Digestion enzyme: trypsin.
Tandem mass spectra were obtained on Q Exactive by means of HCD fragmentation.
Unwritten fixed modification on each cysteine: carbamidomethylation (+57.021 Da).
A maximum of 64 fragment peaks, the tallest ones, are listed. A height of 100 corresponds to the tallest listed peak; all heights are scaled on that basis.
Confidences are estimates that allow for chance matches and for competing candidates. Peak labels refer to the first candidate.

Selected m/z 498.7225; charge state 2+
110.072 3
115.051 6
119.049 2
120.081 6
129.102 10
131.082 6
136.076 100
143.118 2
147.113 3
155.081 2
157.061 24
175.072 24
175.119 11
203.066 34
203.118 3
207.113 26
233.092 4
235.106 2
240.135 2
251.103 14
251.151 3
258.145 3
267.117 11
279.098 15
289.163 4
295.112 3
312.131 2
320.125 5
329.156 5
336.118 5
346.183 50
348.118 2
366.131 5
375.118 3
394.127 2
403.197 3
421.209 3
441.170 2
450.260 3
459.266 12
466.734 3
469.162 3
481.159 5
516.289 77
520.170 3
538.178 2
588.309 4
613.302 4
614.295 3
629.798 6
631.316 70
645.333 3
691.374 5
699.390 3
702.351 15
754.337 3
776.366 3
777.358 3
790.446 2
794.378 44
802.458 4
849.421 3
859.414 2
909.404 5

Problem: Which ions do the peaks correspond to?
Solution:
175.12 → y1
289.16 → y2
346.18 → y3
459.27 → y4
516.29 → y5
631.32 → y6
794.38 → y7
909.40 → y8
203.07 → b2
366.13 → b3
481.16 → b4
538.18 → b5
329.16 → y3-NH3
613.30 → y6-H2O
614.30 → y6-NH3
776.37 → y7-H2O
777.36 → y7-NH3
348.12 → b3-H2O
520.17 → b5-H2O
175.07 → a2
251.10 → int DY-CO
279.10 → int DY
336.12 → int YDG
394.13 → int DYD
136.08 → imm Y

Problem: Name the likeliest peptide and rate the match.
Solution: SDYDGIGNR
Assignment confidence: very high